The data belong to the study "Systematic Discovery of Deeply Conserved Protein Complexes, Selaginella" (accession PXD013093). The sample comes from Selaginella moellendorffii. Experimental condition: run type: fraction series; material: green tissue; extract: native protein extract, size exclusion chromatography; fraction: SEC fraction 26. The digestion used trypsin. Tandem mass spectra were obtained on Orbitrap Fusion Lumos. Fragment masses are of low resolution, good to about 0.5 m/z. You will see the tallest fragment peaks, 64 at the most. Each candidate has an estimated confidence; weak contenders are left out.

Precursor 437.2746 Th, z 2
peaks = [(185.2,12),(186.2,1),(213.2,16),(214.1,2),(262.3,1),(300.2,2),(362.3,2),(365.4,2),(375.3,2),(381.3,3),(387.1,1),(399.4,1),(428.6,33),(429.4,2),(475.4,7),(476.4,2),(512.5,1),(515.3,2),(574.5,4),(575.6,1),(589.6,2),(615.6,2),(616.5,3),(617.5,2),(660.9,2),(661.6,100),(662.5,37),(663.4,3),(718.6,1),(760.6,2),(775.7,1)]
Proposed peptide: LVSVLQSK
Est. probability: 99%
Runners-up: none found
Modified residues: none
Formula: C39H72N10O12
Monoisotopic mass: 872.5331 Da
Share of listed intensity explained: 86%
Cleavages seen: 4 of 7
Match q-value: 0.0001
Neutral mass: 872.535 Da
Order not fixed by the main ion series: L1-V2, Q6-K8
Assignments: 362.3 is y3 | 475.4 is y4 | 574.5 is y5 | 661.6 is y6 | 213.2 is b2 | 399.4 is b4 | 512.5 is b5 | 185.2 is a2 | 428.6 is parent-H2O^2 | 476.4 is y4+i | 575.6 is y5+i | 662.5 is y6+i